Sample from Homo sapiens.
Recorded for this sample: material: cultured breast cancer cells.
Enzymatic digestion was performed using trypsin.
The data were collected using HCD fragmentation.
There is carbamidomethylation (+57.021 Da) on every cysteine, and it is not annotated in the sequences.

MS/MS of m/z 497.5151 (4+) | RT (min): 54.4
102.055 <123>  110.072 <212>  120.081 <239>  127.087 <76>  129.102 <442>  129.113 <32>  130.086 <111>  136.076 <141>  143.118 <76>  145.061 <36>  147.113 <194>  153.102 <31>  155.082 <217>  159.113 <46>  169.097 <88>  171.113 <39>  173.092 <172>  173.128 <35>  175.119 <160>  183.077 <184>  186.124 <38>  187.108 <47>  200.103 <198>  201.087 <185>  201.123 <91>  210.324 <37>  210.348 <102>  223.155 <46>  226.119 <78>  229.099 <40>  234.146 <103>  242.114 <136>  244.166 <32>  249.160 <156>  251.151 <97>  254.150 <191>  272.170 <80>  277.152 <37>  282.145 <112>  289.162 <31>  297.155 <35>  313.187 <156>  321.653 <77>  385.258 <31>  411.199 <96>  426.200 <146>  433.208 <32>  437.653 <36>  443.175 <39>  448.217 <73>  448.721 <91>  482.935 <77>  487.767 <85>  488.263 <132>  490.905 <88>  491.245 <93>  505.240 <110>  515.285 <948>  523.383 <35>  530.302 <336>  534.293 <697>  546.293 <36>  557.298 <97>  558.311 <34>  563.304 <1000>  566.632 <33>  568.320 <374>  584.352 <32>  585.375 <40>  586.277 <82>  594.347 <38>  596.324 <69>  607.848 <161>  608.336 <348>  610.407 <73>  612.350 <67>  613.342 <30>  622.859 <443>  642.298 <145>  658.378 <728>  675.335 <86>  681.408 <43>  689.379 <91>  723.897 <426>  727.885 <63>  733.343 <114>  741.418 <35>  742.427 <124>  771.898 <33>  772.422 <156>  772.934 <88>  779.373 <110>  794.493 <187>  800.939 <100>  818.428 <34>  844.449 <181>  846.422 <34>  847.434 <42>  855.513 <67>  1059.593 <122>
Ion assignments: 102.055 is a1 | 120.081 is F immonium | 127.087 is GP-CO internal | 129.102 is y1-H2O | 129.113 is R immonium | 130.086 is y1-NH3 | 143.118 is AV-CO internal | 145.061 is SG internal | 147.113 is y1 | 155.082 is GP internal | 159.113 is VS-CO internal | 169.097 is VS-H2O internal | 171.113 is AV internal | 173.092 is a2 | 173.128 is SL-CO internal | 183.077 is b2-H2O | 186.124 is GK internal | 187.108 is VS internal | 201.087 is b2 | 201.123 is SL internal | 226.119 is PQ internal | 229.099 is PM internal | 234.146 is y2 | 242.114 is SGP internal | 282.145 is b3-H2O | 426.200 is b5-H2O | 482.935 is y13+++ | 515.285 is y14+++ | 530.302 is y9++ | 534.293 is y15+++ | 563.304 is y16+++ | 594.347 is y10++ | 596.324 is y17+++ | 622.859 is y11++ | 658.378 is y12++ | 723.897 is y13++ | 772.422 is y14++ | 800.939 is y15++ | 844.449 is y16++ | 1059.593 is y9
Rank 1: EAVSGPMAGKPFRPQSLSK, probability 99%
Modifications: none | Molecular formula: C87H143N25O26S | Bonds covered: 11 of 18 | Protein: Uncharacterized protein FLJ45252 (Q6ZSR9) | Protein's organism: Homo sapiens | Neutral mass: 1986.031 Da | Order not shown by the fragments: E1-A2, P11-L17